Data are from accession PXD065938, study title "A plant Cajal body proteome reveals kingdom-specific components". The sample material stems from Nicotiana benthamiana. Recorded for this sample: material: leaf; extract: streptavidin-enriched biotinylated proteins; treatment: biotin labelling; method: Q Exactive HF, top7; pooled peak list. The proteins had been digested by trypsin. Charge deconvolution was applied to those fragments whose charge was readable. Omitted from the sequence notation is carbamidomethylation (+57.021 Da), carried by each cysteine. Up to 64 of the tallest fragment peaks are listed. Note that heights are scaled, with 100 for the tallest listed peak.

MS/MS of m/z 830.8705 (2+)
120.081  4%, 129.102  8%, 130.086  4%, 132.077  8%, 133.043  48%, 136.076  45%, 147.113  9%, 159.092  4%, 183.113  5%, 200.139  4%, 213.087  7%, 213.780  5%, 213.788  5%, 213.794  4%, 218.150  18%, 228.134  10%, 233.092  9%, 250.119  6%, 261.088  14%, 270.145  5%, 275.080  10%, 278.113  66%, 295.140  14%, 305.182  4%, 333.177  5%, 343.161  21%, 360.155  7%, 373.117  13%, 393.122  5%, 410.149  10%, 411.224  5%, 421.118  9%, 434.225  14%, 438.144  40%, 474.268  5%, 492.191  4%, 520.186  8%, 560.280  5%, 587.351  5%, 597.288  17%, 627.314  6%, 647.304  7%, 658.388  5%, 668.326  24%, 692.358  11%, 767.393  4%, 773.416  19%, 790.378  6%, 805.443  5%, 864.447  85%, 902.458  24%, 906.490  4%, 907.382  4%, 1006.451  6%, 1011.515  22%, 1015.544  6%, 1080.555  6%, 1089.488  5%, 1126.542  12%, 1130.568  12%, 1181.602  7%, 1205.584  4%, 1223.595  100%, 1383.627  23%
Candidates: {"YNCPDFPVAYTDAK": "99%"}
Mods: only the fixed ones
Elemental formula: C75H105N17O24S
Calculated monoisotopic mass: 1659.7239 Da
Matched intensity: 73%
Specificity: one end was not made by the enzyme
Interpreted peaks: 1223.595: y11, 864.447: y8, 278.113: b2, 133.043: imm. C(cam), 136.076: imm. Y, 438.144: b3, 668.326: y6, 1383.627: y12, 1011.515: y9, 218.150: y2, 597.288: y5, 434.225: y4, 261.088: b2-17, 373.117: int CPD, 1126.542: y10, 410.149: a3, 275.080: int NC, 147.113: y1, 421.118: b3-17, 129.102: y1-18, 520.186: int CPDF, 647.304: int PVAYTD, 360.155: int PDF, 213.087: int PD, 627.314: int PDFPVA, 250.119: a2, 333.177: y3, 130.086: y1-17, 1205.584: y11-18, 120.081: imm. F, 767.393: y7, 200.139: y2-18